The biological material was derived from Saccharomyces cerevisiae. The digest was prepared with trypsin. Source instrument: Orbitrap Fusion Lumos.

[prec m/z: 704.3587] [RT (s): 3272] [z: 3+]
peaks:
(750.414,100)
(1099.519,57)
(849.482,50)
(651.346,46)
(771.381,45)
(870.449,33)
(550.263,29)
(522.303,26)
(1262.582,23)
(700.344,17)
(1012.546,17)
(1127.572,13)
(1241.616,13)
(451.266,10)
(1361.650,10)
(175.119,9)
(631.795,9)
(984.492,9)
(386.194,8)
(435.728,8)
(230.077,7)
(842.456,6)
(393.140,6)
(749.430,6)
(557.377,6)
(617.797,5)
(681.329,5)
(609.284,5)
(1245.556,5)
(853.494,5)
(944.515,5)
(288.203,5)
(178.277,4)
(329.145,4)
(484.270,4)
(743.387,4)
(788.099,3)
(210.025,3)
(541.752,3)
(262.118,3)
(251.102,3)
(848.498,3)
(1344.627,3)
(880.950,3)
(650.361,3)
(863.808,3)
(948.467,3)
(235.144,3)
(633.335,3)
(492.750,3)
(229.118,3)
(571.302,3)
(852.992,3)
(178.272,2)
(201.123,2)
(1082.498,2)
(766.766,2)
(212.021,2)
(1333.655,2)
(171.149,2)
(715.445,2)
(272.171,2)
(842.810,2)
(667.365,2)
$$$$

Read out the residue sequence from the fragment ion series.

Neutral mass 2110.054 Da (precursor m/z 704.3587, 3+).

y series, C-terminal end first, starting from the mass of water plus a proton (19.018):
y1 175.119: +156.101 = R
y2 288.203: +113.084 = L/I
y3 451.266: +163.063 = Y
y4 522.303: +71.037 = A
y5 651.346: +129.043 = possibly E
y6 750.414: +99.068 = V
y7 849.482: +99.068 = V
y8 1012.546: +163.064 = Y
y9 1127.572: +115.026 = D
y10 1241.616: +114.044 = N
Taking the last y ion from MH+ leaves 869.45 = a gap that this step does not resolve

b ladder as read from the N-terminus, with a proton (1.007) as the base:
b 484.270: +483.263 = a gap that this step does not resolve
b 571.302: +87.032 = S
b 700.344: +129.042 = E
b 771.381: +71.037 = A
b 870.449: +99.068 = V
b 984.492: +114.043 = N
b 1099.519: +115.027 = D
b 1262.582: +163.063 = Y
b 1361.650: +99.068 = V

What the steps support is (483.263 Da)SEAVNDYVV(129.043 Da)AYLR; they leave the rest open. Leu and Ile weigh the same, so both are written L.

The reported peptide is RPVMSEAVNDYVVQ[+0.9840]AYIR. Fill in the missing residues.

Gap 483.263 -> RPVM (483.263)
Gap 129.043 -> Q[+0.9840] (129.043)
The peptide's calculated mass is 2110.052 Da.

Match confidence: 99%
Fragment ions:
175.12 → y1+
201.12 → int(VQ[+0.9840]-CO)
229.12 → int(VQ[+0.9840])
230.08 → int(ND)
288.20 → y2+
329.15 → int(VND)
386.19 → b7++
393.14 → int(NDY)
435.73 → b8++
451.27 → y3+
484.27 → b4+
492.75 → b9++
522.30 → y4+
541.75 → b10-NH3++
550.26 → b10++
571.30 → b5+
631.80 → b11++
651.35 → y5+
681.33 → b12++
700.34 → b6+
743.39 → a7+
750.41 → y6+
771.38 → b7+
842.46 → a8+
849.48 → y7+
870.45 → b8+
984.49 → b9+
1012.55 → y8+
1082.50 → b10-NH3+
1099.52 → b10+
1127.57 → y9+
1241.62 → y10+
1245.56 → b11-NH3+
1262.58 → b11+
1333.66 → a12+
1344.63 → b12-NH3+
1361.65 → b12+